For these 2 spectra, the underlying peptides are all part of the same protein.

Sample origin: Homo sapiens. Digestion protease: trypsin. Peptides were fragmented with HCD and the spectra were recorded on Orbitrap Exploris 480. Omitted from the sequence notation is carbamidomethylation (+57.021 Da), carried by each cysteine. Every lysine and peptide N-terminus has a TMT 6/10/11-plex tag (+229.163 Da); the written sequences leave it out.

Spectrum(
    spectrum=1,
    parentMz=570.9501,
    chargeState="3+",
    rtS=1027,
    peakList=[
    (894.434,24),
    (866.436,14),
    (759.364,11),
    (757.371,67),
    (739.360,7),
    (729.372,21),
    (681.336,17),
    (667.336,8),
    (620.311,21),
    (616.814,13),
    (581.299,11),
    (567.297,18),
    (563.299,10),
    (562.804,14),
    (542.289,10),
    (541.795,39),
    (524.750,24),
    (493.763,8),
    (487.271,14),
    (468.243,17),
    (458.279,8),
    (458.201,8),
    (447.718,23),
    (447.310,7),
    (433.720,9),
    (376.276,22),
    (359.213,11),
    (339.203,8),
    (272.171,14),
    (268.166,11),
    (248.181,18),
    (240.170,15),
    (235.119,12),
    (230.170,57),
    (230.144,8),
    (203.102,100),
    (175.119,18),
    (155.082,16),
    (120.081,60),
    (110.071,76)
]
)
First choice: ESSSHHPGIAEFPS
Chance of being right: 0.99
Assignments:
y2	203.102
b1	359.213
b4	620.311
b5	757.371
b6	894.434
b6 2+	447.718
b8 2+	524.750
b9 2+	581.299
b10 2+	616.814
b11 2+	681.336
b5-H2O	739.360
a5	729.372
a6	866.436
internal-PG	155.082
internal-HP	235.119
internal-PGI	268.166
internal-PGIA	339.203
internal-PGIAE	468.243
imm. H	110.071
imm. F	120.081
intact tag	230.170

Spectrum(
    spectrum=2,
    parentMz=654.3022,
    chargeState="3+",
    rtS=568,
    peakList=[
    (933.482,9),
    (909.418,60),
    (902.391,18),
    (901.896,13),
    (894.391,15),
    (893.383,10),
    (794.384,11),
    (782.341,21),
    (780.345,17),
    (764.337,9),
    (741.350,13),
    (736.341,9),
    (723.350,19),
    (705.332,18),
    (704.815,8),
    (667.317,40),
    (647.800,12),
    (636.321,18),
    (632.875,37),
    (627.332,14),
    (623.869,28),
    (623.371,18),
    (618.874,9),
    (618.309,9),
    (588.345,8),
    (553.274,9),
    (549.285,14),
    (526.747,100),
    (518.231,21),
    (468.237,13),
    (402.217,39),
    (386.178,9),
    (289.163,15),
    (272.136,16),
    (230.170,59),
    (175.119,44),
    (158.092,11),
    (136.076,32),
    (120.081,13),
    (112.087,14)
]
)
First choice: GDFSSAN[Deamidated]NRDNTYNR
Chance of being right: 0.99
Assignments:
y1	175.119
y2	289.163
y4	553.274
y5	667.317
y6	782.341
y8 2+	526.747
y13 2+	780.345
b2	402.217
b3	549.285
b4	636.321
b5	723.350
b6	794.384
b7	909.418
b10 2+	647.800
b11 2+	704.815
y1-NH3	158.092
y2-NH3	272.136
y6-H2O	764.337
y8-NH3 2+	518.231
b4-H2O	618.309
b5-H2O	705.332
internal-N[Deamidated]NR	386.178
imm. R-NH3	112.087
imm. F	120.081
imm. Y	136.076
intact tag	230.170

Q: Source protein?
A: Fibrinogen alpha chain (FGA, P02671).

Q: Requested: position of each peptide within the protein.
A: GDFSSANNRDNTYNR (115-129), ESSSHHPGIAEFPS (559-572).

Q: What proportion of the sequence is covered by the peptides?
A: The sequence coverage is 29 of 866 residues, equal to 3%.